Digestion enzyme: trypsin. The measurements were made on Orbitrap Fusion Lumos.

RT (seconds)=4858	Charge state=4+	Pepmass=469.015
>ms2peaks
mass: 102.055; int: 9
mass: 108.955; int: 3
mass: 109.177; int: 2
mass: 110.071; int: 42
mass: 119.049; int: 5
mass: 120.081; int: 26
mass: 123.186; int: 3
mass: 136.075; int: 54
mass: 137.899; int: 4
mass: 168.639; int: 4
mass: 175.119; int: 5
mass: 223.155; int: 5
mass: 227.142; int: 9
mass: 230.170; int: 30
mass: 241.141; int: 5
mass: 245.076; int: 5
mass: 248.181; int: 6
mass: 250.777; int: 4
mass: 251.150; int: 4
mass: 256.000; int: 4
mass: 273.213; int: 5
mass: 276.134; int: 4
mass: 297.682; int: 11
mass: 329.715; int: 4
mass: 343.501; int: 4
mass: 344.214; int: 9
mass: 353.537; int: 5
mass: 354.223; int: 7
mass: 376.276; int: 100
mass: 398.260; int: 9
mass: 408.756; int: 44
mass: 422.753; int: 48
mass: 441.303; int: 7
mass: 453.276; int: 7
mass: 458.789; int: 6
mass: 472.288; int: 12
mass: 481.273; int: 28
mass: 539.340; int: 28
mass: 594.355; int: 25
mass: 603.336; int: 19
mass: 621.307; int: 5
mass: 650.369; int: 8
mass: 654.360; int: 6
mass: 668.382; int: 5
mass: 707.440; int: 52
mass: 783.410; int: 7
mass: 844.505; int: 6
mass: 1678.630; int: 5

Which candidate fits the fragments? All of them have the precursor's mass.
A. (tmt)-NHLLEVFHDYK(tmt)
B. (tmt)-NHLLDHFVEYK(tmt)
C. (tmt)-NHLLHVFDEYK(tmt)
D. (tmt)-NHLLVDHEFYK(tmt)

(tmt)-NHLLHVFDEYK(tmt), choice C. Per candidate, the matched b and y ions number 10 for A, 11 for B, 15 for C and 10 for D.

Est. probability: 0.99
Ions assigned: [(376.276, "y1"), (539.340, "y2"), (668.382, "y3"), (783.410, "y4"), (344.214, "b1"), (481.273, "b2"), (241.141, "b2(2+)"), (594.355, "b3"), (297.682, "b3(2+)"), (707.440, "b4"), (354.223, "b4(2+)"), (844.505, "b5"), (422.753, "b5(2+)"), (472.288, "b6(2+)"), (603.336, "b8(2+)"), (650.369, "y3-18"), (453.276, "a2"), (223.155, "HL-28 internal"), (245.076, "DE internal"), (251.150, "HL internal"), (102.055, "immonium E"), (110.071, "immonium H"), (120.081, "immonium F"), (136.075, "immonium Y"), (230.170, "whole tag")]